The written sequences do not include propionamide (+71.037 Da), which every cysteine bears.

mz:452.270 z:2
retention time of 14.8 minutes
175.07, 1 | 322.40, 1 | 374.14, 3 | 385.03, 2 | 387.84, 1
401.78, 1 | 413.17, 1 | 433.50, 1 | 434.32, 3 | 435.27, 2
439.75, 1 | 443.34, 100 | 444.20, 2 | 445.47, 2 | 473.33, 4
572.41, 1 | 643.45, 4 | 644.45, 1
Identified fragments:
- 374.14: y(3) +VKK
- 473.33: y(4) +V
- 643.45: y(6) +AV
- 443.34: precursor-H2O 2+
- 644.45: y(6) isotope
Proposed peptide: EMAVVVKK
Confidence: confident
Elemental formula: C40H74N10O11S
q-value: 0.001
Order not shown by the fragments: E1-M2, A3-V4, V6-K8

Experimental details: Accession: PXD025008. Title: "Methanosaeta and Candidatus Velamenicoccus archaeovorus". Recorded for this sample: run type: fraction series; organism: Methanosaeta and Candidatus Velamenicoccus archaeovorus (enrichment culture); material: cells; medium: methanogenic medium with limonene as carbon source; extract: 10 000 S pellet (10kS cells); fraction: gel slice 02. Enzyme used for proteolysis: trypsin. Measured on LTQ Orbitrap Velos (CID). Low-resolution MS/MS; allow 0.5 m/z on fragment masses.